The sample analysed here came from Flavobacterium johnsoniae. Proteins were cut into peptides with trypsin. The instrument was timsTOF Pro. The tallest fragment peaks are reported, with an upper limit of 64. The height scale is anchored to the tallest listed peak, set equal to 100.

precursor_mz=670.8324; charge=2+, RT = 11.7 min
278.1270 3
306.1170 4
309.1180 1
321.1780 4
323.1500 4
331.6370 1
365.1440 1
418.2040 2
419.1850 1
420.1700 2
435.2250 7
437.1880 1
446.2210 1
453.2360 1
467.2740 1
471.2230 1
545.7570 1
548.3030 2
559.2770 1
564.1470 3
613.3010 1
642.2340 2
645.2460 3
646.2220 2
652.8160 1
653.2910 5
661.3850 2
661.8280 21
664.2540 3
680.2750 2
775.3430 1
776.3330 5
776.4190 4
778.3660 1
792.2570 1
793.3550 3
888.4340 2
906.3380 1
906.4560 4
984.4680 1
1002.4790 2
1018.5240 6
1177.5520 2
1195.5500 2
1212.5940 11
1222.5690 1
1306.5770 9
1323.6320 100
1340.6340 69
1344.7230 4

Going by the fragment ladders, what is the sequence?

The precursor has m/z 670.8324 and charge 2+, which gives a neutral mass of 1339.650 Da.

Take water plus a proton (19.018) as the start and read the y series from the C-terminus:
y? 321.1780: +302.1602 = a stretch that the mass alone does not identify
y? 435.2250: +114.0470 = N
y? 548.3030: +113.0780 = L/I
y? 661.3850: +113.0820 = L/I
y? 776.4190: +115.0340 = D
y? 1018.5240: +242.1050 = a gap that fits N + Q (order open)
y? 1212.5940: +194.0700 = H(+57.02)
Remainder from the last y ion to MH+: 128.06 = Q

b-ion ladder, read starting at the N-terminus, from a single proton (1.007):
b? 323.1500: +322.1427 = a stretch that the mass alone does not identify
b? 437.1880: +114.0380 = N
b? 680.2750: +243.0870 = a gap that fits D + Q, or E + N, or G + W (order open)
b? 793.3550: +113.0800 = L/I
b? 906.4560: +113.1010 = L/I

Joining the ladders at b 437.1880 and y 776.4190: 128.06 = Q

These steps get as far as QH(+57.02)NQDLLN{302.1602}, leaving the gaps open. Read L as L or I.

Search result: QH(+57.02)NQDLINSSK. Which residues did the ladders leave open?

The gap of 302.1602 is SSK, calculated 302.159.
Whole peptide: calculated 1339.648 Da, measured 1339.650.

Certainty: high
Marked peaks:
b2-NH3: 306.1170
y3: 321.1780
b2: 323.1500
b5-H2O(2+): 331.6370
b3-H2O: 419.1850
b3-NH3: 420.1700
y4: 435.2250
b3: 437.1880
internal-NQDL: 471.2230
b9-NH3(2+): 545.7570
y5: 548.3030
y6: 661.3850
p-H2O(2+): 661.8280
b5: 680.2750
b6-H2O: 775.3430
b6-NH3: 776.3330
y7: 776.4190
b6: 793.3550
b7-H2O: 888.4340
b7: 906.4560
b8-H2O: 1002.4790
y9: 1018.5240
y10-NH3: 1195.5500
y10: 1212.5940